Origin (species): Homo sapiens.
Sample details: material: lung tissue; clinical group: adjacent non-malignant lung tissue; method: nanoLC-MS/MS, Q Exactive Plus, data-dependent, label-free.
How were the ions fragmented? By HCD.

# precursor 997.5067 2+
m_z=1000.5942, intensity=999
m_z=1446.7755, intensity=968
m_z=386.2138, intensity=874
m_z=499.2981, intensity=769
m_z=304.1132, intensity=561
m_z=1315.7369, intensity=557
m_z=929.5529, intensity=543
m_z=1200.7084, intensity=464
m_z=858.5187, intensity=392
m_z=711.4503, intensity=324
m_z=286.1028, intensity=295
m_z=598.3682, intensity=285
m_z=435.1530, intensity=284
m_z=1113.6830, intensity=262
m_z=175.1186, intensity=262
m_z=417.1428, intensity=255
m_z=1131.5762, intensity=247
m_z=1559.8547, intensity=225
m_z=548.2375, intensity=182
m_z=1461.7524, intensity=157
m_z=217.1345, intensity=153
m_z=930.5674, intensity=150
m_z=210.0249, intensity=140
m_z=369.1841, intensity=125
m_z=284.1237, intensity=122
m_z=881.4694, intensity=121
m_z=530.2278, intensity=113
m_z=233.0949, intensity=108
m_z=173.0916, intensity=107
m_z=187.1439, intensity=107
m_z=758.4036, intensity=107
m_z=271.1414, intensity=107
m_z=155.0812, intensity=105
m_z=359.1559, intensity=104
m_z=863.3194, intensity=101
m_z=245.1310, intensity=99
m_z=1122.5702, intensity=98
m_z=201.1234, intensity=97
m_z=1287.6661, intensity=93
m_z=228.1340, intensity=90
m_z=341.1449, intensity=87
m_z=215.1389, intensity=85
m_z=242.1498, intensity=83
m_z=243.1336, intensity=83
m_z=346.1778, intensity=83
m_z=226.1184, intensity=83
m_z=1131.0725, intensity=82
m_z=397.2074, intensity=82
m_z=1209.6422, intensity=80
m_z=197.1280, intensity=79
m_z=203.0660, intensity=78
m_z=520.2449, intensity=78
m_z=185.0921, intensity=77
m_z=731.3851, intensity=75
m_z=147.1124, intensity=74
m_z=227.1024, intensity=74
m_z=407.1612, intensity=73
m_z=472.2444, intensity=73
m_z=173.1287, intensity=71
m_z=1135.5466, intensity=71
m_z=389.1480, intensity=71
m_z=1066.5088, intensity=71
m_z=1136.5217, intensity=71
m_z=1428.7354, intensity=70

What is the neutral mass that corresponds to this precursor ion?
1992.999 Da, from (m/z − 1.00728) × 2.

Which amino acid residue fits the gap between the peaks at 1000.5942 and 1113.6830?
Observed 113.0888, residue mass 113.0841, matched to leucine or isoleucine (L/I).

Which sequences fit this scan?
SDTMIMDSIAAFLVLPNR 99%

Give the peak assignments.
{"173.1287": "internal SI-CO", "175.1186": "y1", "201.1234": "internal SI", "203.0660": "b2", "217.1345": "internal MI-CO", "233.0949": "internal TM", "245.1310": "internal MI", "286.1028": "b3-H2O", "304.1132": "b3", "346.1778": "internal TMI", "369.1841": "y3-NH3", "386.2138": "y3", "407.1612": "a4", "417.1428": "b4-H2O", "435.1530": "b4", "499.2981": "y4", "520.2449": "a5", "530.2278": "b5-H2O", "548.2375": "b5", "598.3682": "y5", "711.4503": "y6", "858.5187": "y7", "863.3194": "b8-H2O", "929.5529": "y8", "1000.5942": "y9", "1113.6830": "y10", "1200.7084": "y11", "1315.7369": "y12", "1446.7755": "y13", "1559.8547": "y14"}

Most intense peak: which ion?
m/z: 1000.5942 | Ion: y9 | Description: the last 9 residues (AAFLVLPNR), charge 1+

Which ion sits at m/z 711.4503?
The identity of the m/z 711.4503 peak is y6: the last 6 residues (LVLPNR), charge 1+.